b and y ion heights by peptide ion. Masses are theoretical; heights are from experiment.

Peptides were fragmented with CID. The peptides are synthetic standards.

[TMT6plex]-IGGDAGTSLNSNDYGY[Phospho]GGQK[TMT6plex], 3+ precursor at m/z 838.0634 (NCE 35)
309.692 2 y4 2+
343.254 6 b1
376.276 49 y1
400.276 5 b2
431.207 5 y5 2+
457.297 7 b3
459.718 23 y6 2+
504.334 16 y2
541.250 42 y7 2+
561.356 28 y3
572.324 24 b4
598.763 19 y8 2+
618.377 100 y4
643.361 22 b5
655.784 16 y9 2+
699.300 38 y10 2+
700.383 19 b6
756.322 23 y11 2+
801.430 59 b7
812.864 33 y12 2+
856.380 12 y13 2+
861.407 23 y5
888.462 22 b8
906.904 12 y14 2+
918.428 86 y6
935.414 9 y15 2+
970.933 6 y16 2+
1001.547 50 b9
1028.447 6 y17 2+
1056.957 4 y18 2+
1081.492 17 y7
1085.468 8 y19 2+
1115.589 35 b10
1196.519 8 y8
1202.621 16 b11
1310.562 4 y9
1316.664 10 b12
1397.594 3 y10
1431.691 21 b13
1511.636 2 y11
1594.755 9 b14
1651.776 1 b15

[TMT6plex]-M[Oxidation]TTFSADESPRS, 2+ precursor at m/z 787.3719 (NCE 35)
359.204 5 y3
377.206 4 b1
446.236 27 y4
575.278 100 y5
579.301 2 b3
690.305 3 y6
726.369 4 b4
734.851 16 b11 2+
761.342 3 y7
813.401 2 b5
848.374 5 y8
884.439 2 b6
995.443 7 y9
999.465 52 b7
1096.491 7 y10
1128.508 16 b8
1197.538 14 y11
1215.540 7 b9

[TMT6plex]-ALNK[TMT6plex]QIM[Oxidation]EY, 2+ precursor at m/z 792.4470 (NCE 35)
301.207 15 b1
414.291 12 b2
443.300 9 b4 2+
458.159 7 y3
507.329 52 b5 2+
528.334 9 b3
563.871 96 b6 2+
571.243 4 y4
637.389 59 b7 2+
699.302 3 y5
701.910 100 b8 2+
885.592 13 b4
1013.651 14 b5
1056.560 7 y6
1126.735 23 b6
1170.603 15 y7
1273.770 2 b7
1283.687 12 y8

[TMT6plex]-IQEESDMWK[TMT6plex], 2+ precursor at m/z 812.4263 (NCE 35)
343.254 16 b1
376.276 19 y1
471.313 14 b2
562.355 16 y2
600.355 16 b3
693.396 100 y3
729.398 23 b4
816.430 2 b5
895.455 21 y5
931.457 87 b6
1024.497 18 y6
1062.497 16 b7
1153.540 14 y7
1248.577 15 b8
1281.598 22 y8

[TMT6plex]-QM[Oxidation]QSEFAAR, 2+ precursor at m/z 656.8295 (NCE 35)
246.156 4 y2
317.193 7 y3
358.229 39 b1
464.262 100 y4
505.264 9 b2
593.304 5 y5
633.323 15 b3
680.336 13 y6
720.355 6 b4
808.395 15 y7
849.397 90 b5
955.430 24 y8
996.466 16 b6
1067.503 24 b7
1138.540 36 b8